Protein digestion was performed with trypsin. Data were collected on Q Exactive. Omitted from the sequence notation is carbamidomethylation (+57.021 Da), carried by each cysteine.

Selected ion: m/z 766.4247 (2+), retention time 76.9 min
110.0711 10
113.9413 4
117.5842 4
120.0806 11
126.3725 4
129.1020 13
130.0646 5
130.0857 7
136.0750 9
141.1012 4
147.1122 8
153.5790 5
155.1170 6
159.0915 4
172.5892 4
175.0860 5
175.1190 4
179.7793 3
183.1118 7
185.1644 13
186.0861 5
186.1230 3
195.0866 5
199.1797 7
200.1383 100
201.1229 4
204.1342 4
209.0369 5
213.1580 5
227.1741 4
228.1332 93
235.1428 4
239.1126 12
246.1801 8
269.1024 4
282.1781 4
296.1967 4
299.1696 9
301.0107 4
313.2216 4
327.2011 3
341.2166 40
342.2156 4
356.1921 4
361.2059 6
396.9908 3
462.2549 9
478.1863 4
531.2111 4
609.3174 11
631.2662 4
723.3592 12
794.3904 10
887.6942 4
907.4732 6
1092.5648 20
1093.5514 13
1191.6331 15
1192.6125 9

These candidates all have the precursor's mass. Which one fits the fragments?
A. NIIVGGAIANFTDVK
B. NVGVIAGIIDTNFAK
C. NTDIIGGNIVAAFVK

NIIVGGAIANFTDVK, candidate A.

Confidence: 99%
Assignments:
* 147.1122 = y1 +K
* 246.1801 = y2 +V
* 361.2059 = y3 +D
* 462.2549 = y4 +T
* 609.3174 = y5 +F
* 723.3592 = y6 +N
* 1092.5648 = y11
* 1191.6331 = y12 +V
* 228.1332 = b2 +NI
* 341.2166 = b3 +I
* 129.1020 = y1-18
* 130.0857 = y1-17
* 200.1383 = a2
* 313.2216 = a3
* 185.1644 = internal-IV-28
* 186.0861 = internal-AN
* 199.1797 = internal-II-28
* 213.1580 = internal-IV
* 227.1741 = internal-II
* 299.1696 = internal-IAN
* 327.2011 = internal-IVGG
* 120.0806 = imm(F)